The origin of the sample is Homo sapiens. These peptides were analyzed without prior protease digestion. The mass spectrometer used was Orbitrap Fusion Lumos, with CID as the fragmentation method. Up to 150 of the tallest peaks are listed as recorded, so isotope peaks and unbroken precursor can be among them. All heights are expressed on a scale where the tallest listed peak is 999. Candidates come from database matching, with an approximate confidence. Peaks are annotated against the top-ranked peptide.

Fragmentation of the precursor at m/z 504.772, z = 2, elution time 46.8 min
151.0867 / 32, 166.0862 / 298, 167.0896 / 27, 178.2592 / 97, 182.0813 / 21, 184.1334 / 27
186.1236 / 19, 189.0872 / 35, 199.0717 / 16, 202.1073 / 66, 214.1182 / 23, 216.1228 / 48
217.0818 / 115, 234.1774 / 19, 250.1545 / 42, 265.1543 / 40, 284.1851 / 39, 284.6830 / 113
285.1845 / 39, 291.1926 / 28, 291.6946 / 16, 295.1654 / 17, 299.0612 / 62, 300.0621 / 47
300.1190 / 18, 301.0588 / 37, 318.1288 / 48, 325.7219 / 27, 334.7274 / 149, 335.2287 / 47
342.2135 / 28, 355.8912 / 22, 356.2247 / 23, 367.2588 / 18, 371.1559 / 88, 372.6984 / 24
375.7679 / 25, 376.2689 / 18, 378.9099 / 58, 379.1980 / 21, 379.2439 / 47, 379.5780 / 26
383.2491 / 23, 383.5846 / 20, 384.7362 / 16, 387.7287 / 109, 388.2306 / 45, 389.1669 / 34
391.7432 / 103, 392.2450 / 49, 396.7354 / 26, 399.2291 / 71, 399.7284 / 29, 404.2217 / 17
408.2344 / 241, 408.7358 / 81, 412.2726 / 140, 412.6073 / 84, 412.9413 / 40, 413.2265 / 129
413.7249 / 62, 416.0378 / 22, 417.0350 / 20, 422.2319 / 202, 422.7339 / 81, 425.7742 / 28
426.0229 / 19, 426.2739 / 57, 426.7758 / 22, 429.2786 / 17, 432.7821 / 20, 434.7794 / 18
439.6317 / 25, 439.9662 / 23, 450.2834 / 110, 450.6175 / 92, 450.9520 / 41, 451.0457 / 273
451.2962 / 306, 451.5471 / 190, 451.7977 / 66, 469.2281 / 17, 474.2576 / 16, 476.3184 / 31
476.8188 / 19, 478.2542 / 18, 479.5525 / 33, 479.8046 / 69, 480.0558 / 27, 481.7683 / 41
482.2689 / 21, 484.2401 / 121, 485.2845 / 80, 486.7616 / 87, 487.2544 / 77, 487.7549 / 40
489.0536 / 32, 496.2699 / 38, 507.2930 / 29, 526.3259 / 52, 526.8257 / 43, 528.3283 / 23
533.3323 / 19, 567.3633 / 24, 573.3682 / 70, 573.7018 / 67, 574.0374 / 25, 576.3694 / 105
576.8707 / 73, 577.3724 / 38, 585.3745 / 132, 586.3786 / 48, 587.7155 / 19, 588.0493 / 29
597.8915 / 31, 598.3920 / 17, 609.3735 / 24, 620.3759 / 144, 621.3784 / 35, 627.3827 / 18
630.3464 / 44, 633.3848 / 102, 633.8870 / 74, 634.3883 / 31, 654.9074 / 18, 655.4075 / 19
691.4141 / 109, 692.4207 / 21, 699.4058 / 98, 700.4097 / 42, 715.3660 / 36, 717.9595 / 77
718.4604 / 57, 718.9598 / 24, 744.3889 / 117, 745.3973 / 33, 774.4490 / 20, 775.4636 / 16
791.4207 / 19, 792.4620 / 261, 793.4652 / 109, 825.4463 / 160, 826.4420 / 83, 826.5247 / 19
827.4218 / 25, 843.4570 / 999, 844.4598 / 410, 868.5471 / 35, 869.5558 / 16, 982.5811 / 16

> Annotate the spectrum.
166.0862 [y1+ +F]; 265.1543 [y2+ +V]; 379.1980 [y3+ +N]; 507.2930 [y4+ +K]; 620.3759 [y5+ +L]; 691.4141 [y6+ +A]; 792.4620 [y7+ +T]; 396.7354 [y7++]; 217.0818 [b2+ +SE]; 318.1288 [b3+ +T]; 389.1669 [b4+ +A]; 630.3464 [b6+ +LK]; 744.3889 [b7+ +N]; 372.6984 [b7++]; 843.4570 [b8+ +V]; 422.2319 [b8++]; 774.4490 [y7-H2O+]; 387.7287 [y7-H2O++]; 199.0717 [b2-H2O+]; 300.1190 [b3-H2O+]; 371.1559 [b4-H2O+]; 484.2401 [b5-H2O+]; 825.4463 [b8-H2O+]; 413.2265 [b8-H2O++]; 189.0872 [a2+]; 186.1236 [int NV-CO]; 214.1182 [int NV]; 342.2135 [int KNV]; 167.0896 [y1+ isotope]; 388.2306 [y7-H2O++ isotope]; 413.7249 [b8-H2O++ isotope]; 422.7339 [b8++ isotope]; 621.3784 [y5+ isotope]; 692.4207 [y6+ isotope]; 745.3973 [b7+ isotope]; 793.4652 [y7+ isotope]; 844.4598 [b8+ isotope]

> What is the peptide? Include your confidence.
1. SETALKNVF: 99%

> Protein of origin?
Dedicator of cytokinesis protein 9 (DOCK9, Q9BZ29), residues 1445 to 1453.

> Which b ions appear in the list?
b2, b3, b4, b6, b7 and b8.

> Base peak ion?
m/z 843.4570 represents b8+, namely the first 8 residues (SETALKNV), charge 1+.